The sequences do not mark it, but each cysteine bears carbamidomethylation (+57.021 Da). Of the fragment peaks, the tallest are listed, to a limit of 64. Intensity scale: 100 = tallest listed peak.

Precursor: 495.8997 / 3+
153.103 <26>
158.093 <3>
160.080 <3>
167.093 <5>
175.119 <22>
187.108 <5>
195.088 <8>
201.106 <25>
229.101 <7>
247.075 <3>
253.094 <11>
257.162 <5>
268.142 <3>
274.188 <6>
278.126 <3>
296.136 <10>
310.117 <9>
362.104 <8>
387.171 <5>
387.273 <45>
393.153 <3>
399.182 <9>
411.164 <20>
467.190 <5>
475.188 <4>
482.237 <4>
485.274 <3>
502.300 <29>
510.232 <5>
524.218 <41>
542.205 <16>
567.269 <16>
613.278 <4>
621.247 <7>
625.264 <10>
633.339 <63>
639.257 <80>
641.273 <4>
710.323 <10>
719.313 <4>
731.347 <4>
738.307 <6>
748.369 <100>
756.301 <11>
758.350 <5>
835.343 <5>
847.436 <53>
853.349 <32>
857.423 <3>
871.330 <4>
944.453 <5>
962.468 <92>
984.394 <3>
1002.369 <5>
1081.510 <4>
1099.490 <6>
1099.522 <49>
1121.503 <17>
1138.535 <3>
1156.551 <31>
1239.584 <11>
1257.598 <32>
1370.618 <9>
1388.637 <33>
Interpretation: PMTGHDVDMDLVR
Match confidence: 0.99
Not ruled out: none in contention
Modifications: none; Molecular formula: C61H100N18O21S2; Monoisotopic mass: 1484.6752 Da; Explained intensity: 80%; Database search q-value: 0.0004; Neutral mass: 1484.677 Da
Explained peaks: {"y1": 175.12, "y2": 274.19, "y3": 387.27, "y4": 502.30, "y5": 633.34, "y6": 748.37, "y7": 847.44, "y8": 962.47, "y9": 1099.52, "y10": 1156.55, "y11": 1257.60, "y12": 1388.64, "b2": 229.10, "b4": 387.17, "b6": 639.26, "b8": 853.35, "b9": 984.39, "y1-NH3": 158.09, "y2-NH3": 257.16, "y4-NH3": 485.27, "y6-NH3": 731.35, "y8-H2O": 944.45, "y9-H2O": 1081.51, "y10-H2O": 1138.54, "y11-H2O": 1239.58, "y12-H2O": 1370.62, "b6-H2O": 621.25, "b8-H2O": 835.34, "a2": 201.11, "int. GH-CO": 167.09, "int. GH": 195.09, "int. DM": 247.08, "int. HD": 253.09, "int. TGH-H2O": 278.13, "int. TGH": 296.14, "int. GHD": 310.12, "int. DMD": 362.10, "int. TGHD": 411.16, "int. HDVD": 467.19, "int. DMDL": 475.19}

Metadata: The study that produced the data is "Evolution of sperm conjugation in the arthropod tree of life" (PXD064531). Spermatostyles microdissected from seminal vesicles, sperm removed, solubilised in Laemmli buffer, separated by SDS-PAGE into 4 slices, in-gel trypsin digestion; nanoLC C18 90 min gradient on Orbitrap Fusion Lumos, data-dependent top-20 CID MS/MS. Sample details: organism: Cuerna striata; material: spermatostyles (pooled from several males); extract: SDS-PAGE gel slice, in-gel tryptic digest; fraction: gel slice 2. The digesting enzyme was trypsin. Measurements were performed with Orbitrap Fusion Lumos as the instrument.